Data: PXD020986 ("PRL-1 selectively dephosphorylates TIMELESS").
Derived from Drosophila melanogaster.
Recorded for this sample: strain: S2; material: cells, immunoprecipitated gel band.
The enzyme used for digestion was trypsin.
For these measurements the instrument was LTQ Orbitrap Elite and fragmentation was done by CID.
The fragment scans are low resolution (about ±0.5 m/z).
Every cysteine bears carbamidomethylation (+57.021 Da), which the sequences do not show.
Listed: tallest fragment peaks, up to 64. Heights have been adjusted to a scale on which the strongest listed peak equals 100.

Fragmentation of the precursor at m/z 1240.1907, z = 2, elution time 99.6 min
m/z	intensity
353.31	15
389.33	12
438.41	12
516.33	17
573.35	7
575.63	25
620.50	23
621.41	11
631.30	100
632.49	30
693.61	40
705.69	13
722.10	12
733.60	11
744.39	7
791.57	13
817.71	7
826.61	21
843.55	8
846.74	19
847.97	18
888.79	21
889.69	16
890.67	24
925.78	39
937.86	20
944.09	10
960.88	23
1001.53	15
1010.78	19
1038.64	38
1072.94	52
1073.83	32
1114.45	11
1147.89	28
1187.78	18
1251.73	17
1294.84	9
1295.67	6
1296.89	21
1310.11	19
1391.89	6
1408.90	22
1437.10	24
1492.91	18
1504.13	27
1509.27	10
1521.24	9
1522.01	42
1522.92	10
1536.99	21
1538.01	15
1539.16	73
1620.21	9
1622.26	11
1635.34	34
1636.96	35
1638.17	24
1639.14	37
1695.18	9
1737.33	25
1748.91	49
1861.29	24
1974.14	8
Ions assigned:
- y6, 620.50
- y7, 733.60
- y8, 846.74
- y10, 1072.94
- y13, 1437.10
- y15, 1636.96
- b4, 516.33
- b5, 631.30
- b6, 744.39
- b7, 843.55
- b11, 1294.84
- b14++, 817.71
- b7-NH3, 826.61
- y6 M+1, 621.41
- b5 M+1, 632.49
- y10 M+1, 1073.83
- b11 M+1, 1295.67
Best hit: [Gln->pyro-Glu]-QYLQDLVVTNHILLLILDSSAK
Probability correct: 99%
Other possibilities: -
Chemical formula: C114H187N27O34
Calculated monoisotopic mass: 2478.3734 Da
Error: -2.6 ppm
Matched intensity: 30%
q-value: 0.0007
Protein match: Protein timeless (tim, P49021)
Protein's organism: Drosophila melanogaster
Order not shown by the fragments: Q1-Q4, V8-T9, N10-H11, L17-K22